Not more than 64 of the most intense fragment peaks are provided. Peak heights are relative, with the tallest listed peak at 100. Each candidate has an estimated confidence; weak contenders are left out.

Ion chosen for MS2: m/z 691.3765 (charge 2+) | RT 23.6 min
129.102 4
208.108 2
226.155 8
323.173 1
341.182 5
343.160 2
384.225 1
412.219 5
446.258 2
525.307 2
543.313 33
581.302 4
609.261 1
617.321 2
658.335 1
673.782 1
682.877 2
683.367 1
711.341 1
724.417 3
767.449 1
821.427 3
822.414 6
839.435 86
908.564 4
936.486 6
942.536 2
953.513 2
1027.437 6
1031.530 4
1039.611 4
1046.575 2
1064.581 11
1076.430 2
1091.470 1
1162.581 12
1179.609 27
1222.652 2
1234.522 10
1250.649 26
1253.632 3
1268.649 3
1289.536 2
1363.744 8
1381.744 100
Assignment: KPRVNEDPKDAL, 99%
Mods: none | Formula: C59H100N18O20 | Share of listed intensity explained: 85% | Organism: Homo sapiens | Observed mass: 1380.738 Da
Labelled peaks:
m/z 446.258: y4
m/z 543.313: y5
m/z 658.335: y6
m/z 1253.632: y11
m/z 226.155: b2
m/z 724.417: b6
m/z 839.435: b7
m/z 936.486: b8
m/z 1064.581: b9
m/z 1179.609: b10
m/z 1250.649: b11
m/z 525.307: y5-H2O
m/z 821.427: b7-H2O
m/z 822.414: b7-NH3
m/z 1046.575: b9-H2O
m/z 1162.581: b10-NH3
m/z 581.302: b10-H2O++
m/z 617.321: b11-NH3++
m/z 1222.652: a11
m/z 1381.744: precursor
m/z 341.182: internal DPK
m/z 343.160: internal VNE
m/z 412.219: internal PKDA
m/z 711.341: internal PRVNED

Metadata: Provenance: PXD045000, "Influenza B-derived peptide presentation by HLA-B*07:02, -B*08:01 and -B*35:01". This sample is of Homo sapiens origin. Conditions of this sample: strain: C1R.B*07:02; material: B-lymphoblastoid cells; genotype: transfected with HLA-B*07:02; treatment: uninfected; extract: HLA class I peptides immunopurified with W6/32 antibody; fraction: pool 9. Peptides analyzed as is, no protease digest. The mass spectrometer was Q Exactive.